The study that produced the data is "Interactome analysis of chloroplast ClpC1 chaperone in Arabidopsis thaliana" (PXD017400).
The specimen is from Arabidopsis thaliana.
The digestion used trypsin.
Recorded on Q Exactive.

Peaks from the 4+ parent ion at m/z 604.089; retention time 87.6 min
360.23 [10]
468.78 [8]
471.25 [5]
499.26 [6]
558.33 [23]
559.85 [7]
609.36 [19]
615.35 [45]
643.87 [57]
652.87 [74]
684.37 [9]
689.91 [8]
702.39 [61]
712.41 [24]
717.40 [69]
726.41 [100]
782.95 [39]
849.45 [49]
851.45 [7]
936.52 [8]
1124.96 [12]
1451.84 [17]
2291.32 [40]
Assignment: VGLK(cam)NPNRPIASFIFSGPTGVGK
Estimated confidence: less likely
Close rivals: (cam)-VGLKNPNRPIASFIFSGPTGVGK [less likely]
Localization is not certain.
Marked peaks, taking the likeliest candidate:
360.23 [10] y4
468.78 [8] b8^2
471.25 [5] ?
499.26 [6] ?
558.33 [23] y6
559.85 [7] ?
609.36 [19] b11^2
615.35 [45] y7
643.87 [57] b12-H2O^2
652.87 [74] b12^2
684.37 [9] y8-H2O
689.91 [8] ?
702.39 [61] y8
712.41 [24] ?
717.40 [69] b13-H2O^2
726.41 [100] b13^2
782.95 [39] b14^2
849.45 [49] y9
851.45 [7] ?
936.52 [8] b8
1124.96 [12] ?
1451.84 [17] b13
2291.32 [40] ?